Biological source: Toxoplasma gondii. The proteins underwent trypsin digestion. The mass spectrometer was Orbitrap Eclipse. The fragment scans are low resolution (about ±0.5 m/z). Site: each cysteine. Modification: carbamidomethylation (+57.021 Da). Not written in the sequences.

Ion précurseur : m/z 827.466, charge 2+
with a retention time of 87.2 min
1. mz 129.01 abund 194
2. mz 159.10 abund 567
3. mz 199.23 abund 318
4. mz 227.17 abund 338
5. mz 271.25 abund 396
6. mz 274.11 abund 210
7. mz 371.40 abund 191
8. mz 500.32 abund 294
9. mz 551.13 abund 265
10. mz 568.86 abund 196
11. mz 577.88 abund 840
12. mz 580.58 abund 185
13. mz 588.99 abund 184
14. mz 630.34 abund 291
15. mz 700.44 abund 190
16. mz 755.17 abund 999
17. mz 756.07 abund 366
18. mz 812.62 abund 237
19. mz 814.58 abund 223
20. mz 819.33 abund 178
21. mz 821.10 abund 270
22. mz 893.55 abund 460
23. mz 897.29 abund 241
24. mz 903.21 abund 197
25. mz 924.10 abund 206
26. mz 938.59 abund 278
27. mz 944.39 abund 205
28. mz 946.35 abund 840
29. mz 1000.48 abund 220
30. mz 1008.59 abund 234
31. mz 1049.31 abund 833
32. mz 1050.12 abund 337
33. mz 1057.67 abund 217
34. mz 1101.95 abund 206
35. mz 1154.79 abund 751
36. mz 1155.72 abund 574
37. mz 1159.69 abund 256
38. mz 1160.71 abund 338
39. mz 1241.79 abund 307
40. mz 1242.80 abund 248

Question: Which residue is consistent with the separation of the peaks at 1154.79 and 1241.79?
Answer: The step is 87.00; serine (S) has residue mass 87.03 and matches it.

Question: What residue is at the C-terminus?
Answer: It is lysine (K).

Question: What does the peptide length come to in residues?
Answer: Length: 15 residues.

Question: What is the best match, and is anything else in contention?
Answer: LLWSPGGEALLLQEK - near certain

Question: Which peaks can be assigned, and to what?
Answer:
129.01 y1-H2O
159.10 imm W
199.23 a2
227.17 b2
500.32 b4
568.86 y11-H2O 2+
577.88 y11 2+
630.34 y5
814.58 y7
819.33 precursor-NH3 2+
893.55 b9-H2O
1000.48 y9
1057.67 y10
1154.79 y11
1155.72 y11 M+1
1241.79 y12
1242.80 y12 M+1